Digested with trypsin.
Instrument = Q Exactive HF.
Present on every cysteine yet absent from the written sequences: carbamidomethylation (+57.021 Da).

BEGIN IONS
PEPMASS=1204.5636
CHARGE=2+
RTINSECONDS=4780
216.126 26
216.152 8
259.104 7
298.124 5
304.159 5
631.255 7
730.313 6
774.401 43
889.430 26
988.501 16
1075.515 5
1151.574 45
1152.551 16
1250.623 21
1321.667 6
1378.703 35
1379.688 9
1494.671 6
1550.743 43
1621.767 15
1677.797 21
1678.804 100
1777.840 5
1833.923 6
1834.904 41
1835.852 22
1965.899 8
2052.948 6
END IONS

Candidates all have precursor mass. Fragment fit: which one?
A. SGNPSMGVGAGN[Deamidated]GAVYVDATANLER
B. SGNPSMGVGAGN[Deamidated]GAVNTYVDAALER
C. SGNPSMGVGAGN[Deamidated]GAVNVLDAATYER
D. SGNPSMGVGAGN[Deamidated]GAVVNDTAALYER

Select A (SGNPSMGVGAGN[Deamidated]GAVYVDATANLER). Counting the matched b and y ions gives 19 for A, 17 for B, 17 for C and 17 for D.

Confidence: 0.98
Labelled peaks: b3 at 259.104; y2 at 304.159; b7 at 631.255; b8 at 730.313; y7 at 774.401; y8 at 889.430; y9 at 988.501; y22++ at 1075.515; y10 at 1151.574; y24-NH3++ at 1152.551; y11 at 1250.623; y12 at 1321.667; y13 at 1378.703; y15 at 1550.743; y16 at 1621.767; y17 at 1678.804; y18 at 1777.840; y19 at 1834.904; y20 at 1965.899; y21 at 2052.948